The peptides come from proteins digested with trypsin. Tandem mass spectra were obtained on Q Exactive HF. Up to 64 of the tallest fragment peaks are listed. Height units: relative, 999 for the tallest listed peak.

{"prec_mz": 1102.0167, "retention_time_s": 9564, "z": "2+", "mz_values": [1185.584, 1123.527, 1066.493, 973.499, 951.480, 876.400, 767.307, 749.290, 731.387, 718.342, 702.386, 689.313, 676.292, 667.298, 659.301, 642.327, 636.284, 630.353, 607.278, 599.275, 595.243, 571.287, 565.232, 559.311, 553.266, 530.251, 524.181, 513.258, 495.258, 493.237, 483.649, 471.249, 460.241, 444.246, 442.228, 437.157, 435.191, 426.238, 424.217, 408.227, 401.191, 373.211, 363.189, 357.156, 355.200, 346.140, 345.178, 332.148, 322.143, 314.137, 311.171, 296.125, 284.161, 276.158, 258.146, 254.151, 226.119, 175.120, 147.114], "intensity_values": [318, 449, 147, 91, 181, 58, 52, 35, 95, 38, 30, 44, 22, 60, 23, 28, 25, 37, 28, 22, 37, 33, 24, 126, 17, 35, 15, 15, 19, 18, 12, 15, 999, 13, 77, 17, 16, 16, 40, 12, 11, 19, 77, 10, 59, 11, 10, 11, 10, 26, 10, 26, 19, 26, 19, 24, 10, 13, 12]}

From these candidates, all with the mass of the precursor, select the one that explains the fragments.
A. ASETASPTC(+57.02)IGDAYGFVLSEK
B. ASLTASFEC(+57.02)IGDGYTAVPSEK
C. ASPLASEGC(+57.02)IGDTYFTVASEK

(B)

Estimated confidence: 99%
Ion assignments: 147.11 -> y1, 276.16 -> y2, 363.19 -> y3, 460.24 -> y4, 559.31 -> y5, 630.35 -> y6, 731.39 -> y7, 951.48 -> y9, 1066.49 -> y10, 1123.53 -> y11, 373.21 -> b4, 444.25 -> b5, 258.15 -> y2-18, 345.18 -> y3-18, 442.23 -> y4-18, 553.27 -> y11-18(2+), 254.15 -> b3-18, 355.20 -> b4-18, 426.24 -> b5-18, 284.16 -> internal VPS, 296.13 -> internal PSE-18, 314.14 -> internal PSE, 322.14 -> internal GYT, 435.19 -> internal ASFE, 524.18 -> internal SFEC(+57.02)